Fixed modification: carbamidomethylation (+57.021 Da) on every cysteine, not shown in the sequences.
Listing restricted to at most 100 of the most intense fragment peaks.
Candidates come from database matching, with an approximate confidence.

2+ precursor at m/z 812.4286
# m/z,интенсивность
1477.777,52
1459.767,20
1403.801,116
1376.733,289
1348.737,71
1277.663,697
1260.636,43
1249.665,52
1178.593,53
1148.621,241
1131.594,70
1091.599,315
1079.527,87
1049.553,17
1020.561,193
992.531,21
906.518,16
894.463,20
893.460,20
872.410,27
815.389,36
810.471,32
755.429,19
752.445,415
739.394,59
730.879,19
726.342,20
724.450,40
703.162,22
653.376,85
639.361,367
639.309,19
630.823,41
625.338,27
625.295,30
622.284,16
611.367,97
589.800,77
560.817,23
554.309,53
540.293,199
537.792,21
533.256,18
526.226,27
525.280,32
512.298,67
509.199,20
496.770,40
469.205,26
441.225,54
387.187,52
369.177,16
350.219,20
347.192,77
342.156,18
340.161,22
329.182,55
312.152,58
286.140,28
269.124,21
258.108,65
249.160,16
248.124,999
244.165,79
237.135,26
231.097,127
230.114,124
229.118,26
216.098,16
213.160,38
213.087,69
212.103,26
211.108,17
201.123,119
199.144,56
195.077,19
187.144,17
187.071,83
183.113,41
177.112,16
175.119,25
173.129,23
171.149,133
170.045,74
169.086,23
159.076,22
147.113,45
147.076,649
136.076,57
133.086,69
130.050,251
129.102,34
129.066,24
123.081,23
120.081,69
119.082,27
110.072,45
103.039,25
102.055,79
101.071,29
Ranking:
* VVGFHVLGPNAGEVTQ: 0.99
PTMs: none
Chemical formula: C73H114N20O22
Theoretical neutral mass: 1622.8417 Da
Precursor mass error: +0.6 ppm
Intensity explained: 81%
Taxon: Homo sapiens
Termini: one end was not made by the enzyme
Order not fixed by the main ion series: G3-H5
Annotation: 248.124 y2, 1277.663 b13, 147.076 y1, 752.445 b7, 639.361 b6, 1091.599 b11, 1376.733 b14, 130.050 y1-NH3, 1148.621 b12, 540.293 b5, 1020.561 b10, 171.149 a2, 231.097 y2-NH3, 230.114 y2-H2O, 201.123 internal-VT, 611.367 a6, 187.071 internal-GE, 102.055 imm E, 347.192 y3, 1348.737 a14, 1131.594 b12-NH3, 120.081 imm F, 512.298 a5, 258.108 internal-AGE, 739.394 b15^2+, 199.144 b2, 329.182 y3-H2O, 441.225 internal-VGFH, 1249.665 a13, 1477.777 b15, 387.187 internal-GEVT, 110.072 imm H, 1260.636 b13-NH3, 183.113 internal-VT-H2O, 630.823 b13-NH3^2+, 724.450 a7, 213.160 internal-VL, 815.389 y8, 101.071 imm Q, 286.140 internal-GEV, 872.410 y9, 229.118 internal-EV, 237.135 internal-HV, 469.205 internal-PNAGE, 212.103 internal-PN, 129.066 y1-H2O, 173.129 internal-VT-CO, 159.076 internal-GE-CO, 340.161 internal-GPNA, 537.792 b11-NH3^2+, 269.124 internal-GPN, 350.219 internal-HVL, 1459.767 b15-H2O, 730.879 b15-NH3^2+, 342.156 internal-GFH, 533.256 y5, 211.108 internal-EV-H2O, 906.518 b9

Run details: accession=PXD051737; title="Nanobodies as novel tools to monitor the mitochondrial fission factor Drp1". Sample from Homo sapiens. Sample conditions: strain: U2OS; material: cell lysate pull-down (bound fraction); extract: nanotrap immunoprecipitation. The protein sample was treated with trypsin for digestion. These spectra were measured on Q Exactive HF. The software merged each recognised isotope cluster into one peak at charge 1.